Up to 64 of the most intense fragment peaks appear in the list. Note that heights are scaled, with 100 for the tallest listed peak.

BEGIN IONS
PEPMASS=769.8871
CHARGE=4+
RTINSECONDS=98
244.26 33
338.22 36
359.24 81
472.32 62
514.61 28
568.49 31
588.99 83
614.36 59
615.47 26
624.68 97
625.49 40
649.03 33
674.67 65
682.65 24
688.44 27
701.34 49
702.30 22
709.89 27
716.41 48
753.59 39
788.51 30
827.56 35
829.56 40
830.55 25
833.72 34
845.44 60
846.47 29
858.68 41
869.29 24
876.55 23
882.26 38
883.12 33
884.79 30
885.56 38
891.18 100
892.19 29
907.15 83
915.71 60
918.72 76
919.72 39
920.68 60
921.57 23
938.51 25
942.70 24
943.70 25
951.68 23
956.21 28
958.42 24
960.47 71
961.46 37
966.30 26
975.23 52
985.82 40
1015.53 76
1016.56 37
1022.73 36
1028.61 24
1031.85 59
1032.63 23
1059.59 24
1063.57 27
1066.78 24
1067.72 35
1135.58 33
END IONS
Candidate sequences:
1. HPLAVSTLDELANGSFQPAIGEIDELDPK | 99%
Precursor mass error: -6.7 ppm
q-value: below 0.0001
Residues whose order the peaks leave open: H1-E10, F16-Q17, P18-A19, D24-E25, P28-K29
Fragment annotation:
244.26,y2
359.24,y3
472.32,y4
716.41,y6
829.56,y7
958.42,y8
1015.53,y9
649.03,y12++
858.68,y16++
915.71,y17++
1063.57,b10
588.99,b11++
709.89,b14++
753.59,b15++
891.18,b17++
975.23,b19++
1031.85,b20++
688.44,b7-H2O
830.55,y7 iso1
1016.56,y9 iso1

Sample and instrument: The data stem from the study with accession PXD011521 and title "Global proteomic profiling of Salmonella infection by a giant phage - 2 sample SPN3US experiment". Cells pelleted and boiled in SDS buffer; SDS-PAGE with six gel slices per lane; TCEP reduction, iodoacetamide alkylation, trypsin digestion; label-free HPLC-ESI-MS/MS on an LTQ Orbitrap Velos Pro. The enzyme used for digestion was trypsin. Instrument: LTQ Orbitrap Velos. Expect fragment mass errors of up to 0.5 m/z.